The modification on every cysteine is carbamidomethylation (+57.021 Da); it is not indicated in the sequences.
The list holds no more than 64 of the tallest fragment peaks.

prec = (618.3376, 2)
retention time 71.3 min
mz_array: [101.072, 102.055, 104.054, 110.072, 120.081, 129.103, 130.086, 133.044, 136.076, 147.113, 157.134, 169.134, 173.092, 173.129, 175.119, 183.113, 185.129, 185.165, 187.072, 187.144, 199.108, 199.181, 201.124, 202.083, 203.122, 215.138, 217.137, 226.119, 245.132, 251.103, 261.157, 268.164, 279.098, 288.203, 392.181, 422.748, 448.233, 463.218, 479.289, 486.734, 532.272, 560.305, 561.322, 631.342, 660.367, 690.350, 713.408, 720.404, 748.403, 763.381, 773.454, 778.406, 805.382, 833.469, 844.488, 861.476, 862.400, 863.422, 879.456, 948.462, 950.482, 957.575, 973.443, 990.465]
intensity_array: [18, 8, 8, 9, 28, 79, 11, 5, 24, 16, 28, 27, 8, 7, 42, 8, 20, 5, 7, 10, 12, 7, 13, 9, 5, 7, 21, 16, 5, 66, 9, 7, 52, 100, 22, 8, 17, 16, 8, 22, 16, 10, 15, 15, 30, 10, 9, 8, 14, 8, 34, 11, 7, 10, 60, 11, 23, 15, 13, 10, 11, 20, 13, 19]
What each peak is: y1 = 175.119; y2 = 288.203; y4 = 532.272; y5 = 660.367; y6 = 773.454; y7 = 844.488; y7++ = 422.748; y8 = 957.575; y8++ = 479.289; b2 = 279.098; b3 = 392.181; b4 = 463.218; b8 = 948.462; a2 = 251.103; int. IA-CO = 157.134; int. IA = 185.129; imm E = 102.055; imm Y = 136.076
Sequence: DYIALKEDLR, probability 99%
PTMs: none
Chemical formula: C55H90N14O18
Monoisotopic mass: 1234.6558 Da
Matched intensity: 48%
Backbone bonds with an ion: 7 of 9
Residues the ladder does not order: D1-Y2, E7-D8

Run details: The origin of the sample is Homo sapiens. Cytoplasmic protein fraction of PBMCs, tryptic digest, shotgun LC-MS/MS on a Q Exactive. Sample conditions: material: peripheral blood mononuclear cells; treatment: inflammatory stimulation plus dexamethasone; extract: cytoplasmic proteins. The fragments were produced by HCD.